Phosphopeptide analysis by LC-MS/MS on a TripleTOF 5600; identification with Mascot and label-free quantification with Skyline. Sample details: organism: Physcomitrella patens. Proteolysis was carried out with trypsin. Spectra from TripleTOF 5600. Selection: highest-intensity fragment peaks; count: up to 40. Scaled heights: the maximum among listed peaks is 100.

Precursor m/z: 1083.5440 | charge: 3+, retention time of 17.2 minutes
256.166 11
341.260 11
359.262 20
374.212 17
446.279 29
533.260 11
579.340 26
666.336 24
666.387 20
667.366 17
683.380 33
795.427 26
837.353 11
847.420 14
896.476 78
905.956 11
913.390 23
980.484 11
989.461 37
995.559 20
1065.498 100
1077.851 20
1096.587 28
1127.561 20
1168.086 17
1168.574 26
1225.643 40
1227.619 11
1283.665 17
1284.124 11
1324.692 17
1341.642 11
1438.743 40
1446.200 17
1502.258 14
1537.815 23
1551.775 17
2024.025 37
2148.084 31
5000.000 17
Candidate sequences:
1. AAIIENAPAESTIDESVVNVETVTESGYIVK (90%)
Error: -7.6 ppm; Share of listed intensity explained: 50%; Backbone bonds with an ion: 14 of 30; Observed mass: 3247.610 Da; Residues whose order the peaks leave open: A1-I3, I4-A7, P8-T12, I13-V17, G27-Y28, I29-K31
Peak annotations: 896.48 [y8], 1438.74 [y13], 1225.64 [y11], 2024.03 [b20], 683.38 [b7], 1096.59 [y10], 579.34 [y5], 795.43 [y7], 1168.57 [b12], 666.34 [b7-NH3], 1537.82 [y14], 666.39 [y6], 995.56 [y9], 359.26 [y3], 1283.67 [y24++], 1324.69 [y12], 256.17 [b3]